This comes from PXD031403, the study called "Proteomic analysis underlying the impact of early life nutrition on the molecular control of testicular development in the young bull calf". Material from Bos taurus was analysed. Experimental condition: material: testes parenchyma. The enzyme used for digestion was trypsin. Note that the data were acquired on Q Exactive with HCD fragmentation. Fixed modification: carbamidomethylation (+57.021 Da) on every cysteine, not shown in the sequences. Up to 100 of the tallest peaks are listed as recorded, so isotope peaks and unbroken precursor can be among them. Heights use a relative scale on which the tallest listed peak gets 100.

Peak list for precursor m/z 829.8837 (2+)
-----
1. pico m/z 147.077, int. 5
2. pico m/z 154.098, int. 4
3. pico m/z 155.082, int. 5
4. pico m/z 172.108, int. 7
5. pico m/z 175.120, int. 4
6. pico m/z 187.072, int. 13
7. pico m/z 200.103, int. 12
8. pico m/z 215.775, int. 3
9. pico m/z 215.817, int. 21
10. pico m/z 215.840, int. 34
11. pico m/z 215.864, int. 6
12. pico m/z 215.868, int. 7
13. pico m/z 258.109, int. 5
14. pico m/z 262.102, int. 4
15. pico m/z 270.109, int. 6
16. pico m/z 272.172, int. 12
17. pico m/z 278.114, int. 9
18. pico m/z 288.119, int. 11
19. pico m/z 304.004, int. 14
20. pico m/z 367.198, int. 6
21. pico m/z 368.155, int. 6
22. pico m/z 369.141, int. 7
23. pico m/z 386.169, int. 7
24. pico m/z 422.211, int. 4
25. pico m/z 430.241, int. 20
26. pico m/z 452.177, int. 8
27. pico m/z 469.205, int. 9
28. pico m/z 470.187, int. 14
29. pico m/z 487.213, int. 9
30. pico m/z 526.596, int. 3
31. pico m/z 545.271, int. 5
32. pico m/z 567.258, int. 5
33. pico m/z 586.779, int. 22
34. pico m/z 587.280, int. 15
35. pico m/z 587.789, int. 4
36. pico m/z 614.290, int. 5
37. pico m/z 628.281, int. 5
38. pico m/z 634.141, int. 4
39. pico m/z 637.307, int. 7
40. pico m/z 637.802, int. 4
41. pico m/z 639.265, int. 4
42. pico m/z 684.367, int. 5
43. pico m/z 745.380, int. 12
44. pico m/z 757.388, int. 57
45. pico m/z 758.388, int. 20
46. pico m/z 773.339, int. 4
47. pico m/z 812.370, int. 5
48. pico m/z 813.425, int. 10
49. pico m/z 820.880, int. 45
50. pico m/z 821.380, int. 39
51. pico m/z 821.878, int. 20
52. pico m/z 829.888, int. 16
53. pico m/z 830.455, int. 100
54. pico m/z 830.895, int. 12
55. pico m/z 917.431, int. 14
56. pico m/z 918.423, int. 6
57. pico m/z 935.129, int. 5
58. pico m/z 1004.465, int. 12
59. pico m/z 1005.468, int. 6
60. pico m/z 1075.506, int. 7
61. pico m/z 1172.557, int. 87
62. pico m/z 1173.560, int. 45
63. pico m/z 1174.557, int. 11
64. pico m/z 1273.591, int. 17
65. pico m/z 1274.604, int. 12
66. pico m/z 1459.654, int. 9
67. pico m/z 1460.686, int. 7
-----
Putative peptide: QAGETPASGDSLDGTPR - 99%
Modified residues: none
Chemical formula: C66H107N21O29
Calculated mass: 1657.7544 Da
Error: -0.9 ppm
Intensity explained: 58%
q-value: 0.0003
Order not shown by the fragments: Q1-A2, G3-E4, G9-D10, S11-L12, G14-T15
Fragment ions:
y1	175.12
y2	272.17
y4	430.24
y5	545.27
y7	745.38
y9	917.43
y10	1004.47
y11	1075.51
y12	1172.56
y12^2+	586.78
y13	1273.59
y13^2+	637.31
y15	1459.65
b2	200.10
b4	386.17
b5	487.21
b4-H2O	368.16
b4-NH3	369.14
b5-H2O	469.21
b5-NH3	470.19
a2	172.11
prec-H2O^2+	820.88
prec^2+	829.89
internal-GE	187.07
internal-AGE	258.11
internal-GET-H2O	270.11
internal-GET	288.12
y12^2+ 13C	587.28
y13^2+ 13C	637.80
prec-H2O^2+ 13C	821.38
prec-H2O^2+ 13C2	821.88
y10 13C	1005.47
y12 13C	1173.56
y12 13C2	1174.56
y13 13C	1274.60